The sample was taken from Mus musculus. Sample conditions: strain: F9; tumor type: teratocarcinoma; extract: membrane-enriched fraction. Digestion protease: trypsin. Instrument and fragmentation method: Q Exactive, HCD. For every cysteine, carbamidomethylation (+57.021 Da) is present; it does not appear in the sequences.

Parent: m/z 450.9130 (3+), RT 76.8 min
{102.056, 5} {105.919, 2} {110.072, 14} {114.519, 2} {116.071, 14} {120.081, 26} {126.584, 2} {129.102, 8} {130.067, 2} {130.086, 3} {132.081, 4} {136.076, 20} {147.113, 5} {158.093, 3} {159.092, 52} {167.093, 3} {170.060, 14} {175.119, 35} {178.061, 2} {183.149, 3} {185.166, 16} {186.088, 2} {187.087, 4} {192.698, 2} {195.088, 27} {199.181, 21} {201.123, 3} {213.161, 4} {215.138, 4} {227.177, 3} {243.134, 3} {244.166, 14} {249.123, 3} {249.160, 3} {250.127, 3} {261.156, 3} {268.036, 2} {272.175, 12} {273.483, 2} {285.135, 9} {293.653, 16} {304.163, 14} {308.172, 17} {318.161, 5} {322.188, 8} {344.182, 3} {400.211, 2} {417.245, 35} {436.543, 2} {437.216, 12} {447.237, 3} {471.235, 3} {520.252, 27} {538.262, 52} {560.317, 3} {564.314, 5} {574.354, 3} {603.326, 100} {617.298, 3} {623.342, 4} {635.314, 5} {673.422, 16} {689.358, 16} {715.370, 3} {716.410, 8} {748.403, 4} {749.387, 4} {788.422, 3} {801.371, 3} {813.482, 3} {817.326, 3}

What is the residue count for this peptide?
11 residues long.

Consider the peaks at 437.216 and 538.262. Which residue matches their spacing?
The residue matching the gap of 101.046 is threonine (T), residue mass 101.048.

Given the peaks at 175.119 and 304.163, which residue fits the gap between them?
A gap of 129.044 fits glutamate (E), residue mass 129.043.

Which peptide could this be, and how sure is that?
GHLETPIWIER - 99%

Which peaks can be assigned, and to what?
Imm-E = 102.056 | Imm-H = 110.072 | y(1)-NH3 = 158.093 | Imm-W = 159.092 | a(2) = 167.093 | y(1) = 175.119 | b(2) = 195.088 | int. LE-CO = 215.138 | int. LE = 243.134 | y(4)-NH3++ = 293.653 | y(2) = 304.163 | b(3) = 308.172 | b(6)++ = 318.161 | int. LET = 344.182 | y(3) = 417.245 | b(4) = 437.216 | b(5)-H2O = 520.252 | b(5) = 538.262 | y(4) = 603.326 | b(6)-H2O = 617.298 | b(6) = 635.314 | y(5) = 716.410 | b(7) = 748.403